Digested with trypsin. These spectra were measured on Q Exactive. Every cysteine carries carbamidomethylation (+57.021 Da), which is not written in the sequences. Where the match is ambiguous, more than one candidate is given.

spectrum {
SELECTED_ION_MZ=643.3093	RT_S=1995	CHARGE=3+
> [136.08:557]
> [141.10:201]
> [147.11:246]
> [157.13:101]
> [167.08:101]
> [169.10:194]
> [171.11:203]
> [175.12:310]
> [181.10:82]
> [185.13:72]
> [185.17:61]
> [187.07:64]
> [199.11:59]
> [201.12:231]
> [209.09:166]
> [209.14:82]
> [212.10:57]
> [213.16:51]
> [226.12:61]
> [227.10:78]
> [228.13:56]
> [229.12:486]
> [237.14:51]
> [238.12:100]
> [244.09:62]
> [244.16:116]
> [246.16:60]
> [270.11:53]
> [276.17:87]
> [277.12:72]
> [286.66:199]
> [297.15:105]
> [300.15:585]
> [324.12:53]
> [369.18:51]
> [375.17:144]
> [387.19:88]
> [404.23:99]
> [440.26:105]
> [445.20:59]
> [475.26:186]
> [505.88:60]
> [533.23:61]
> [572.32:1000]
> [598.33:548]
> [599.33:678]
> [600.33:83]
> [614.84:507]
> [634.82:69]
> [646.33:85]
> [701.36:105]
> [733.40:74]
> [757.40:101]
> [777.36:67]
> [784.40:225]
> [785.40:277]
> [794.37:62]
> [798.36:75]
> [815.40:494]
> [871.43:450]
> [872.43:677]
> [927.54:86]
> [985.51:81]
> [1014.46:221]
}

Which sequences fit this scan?
EPPSAPASGYGVNEPAGTAR (confident, 99%)

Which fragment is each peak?
572.32 y6
136.08 Y immonium
815.40 y8
175.12 y1
1014.46 b11
286.66 y6²⁺
475.26 y5
209.09 b2-H2O
701.36 y7
404.23 y4
227.10 b2
794.37 b9
226.12 internal PAG
246.16 y2
199.11 a2
Further peaks fit a co-eluting peptide: LDALSGEPPAASR, charge 2, m/z 642.33; its peaks: b2 229.12, b3 300.15, y6 598.33, y8 784.40, y9 871.43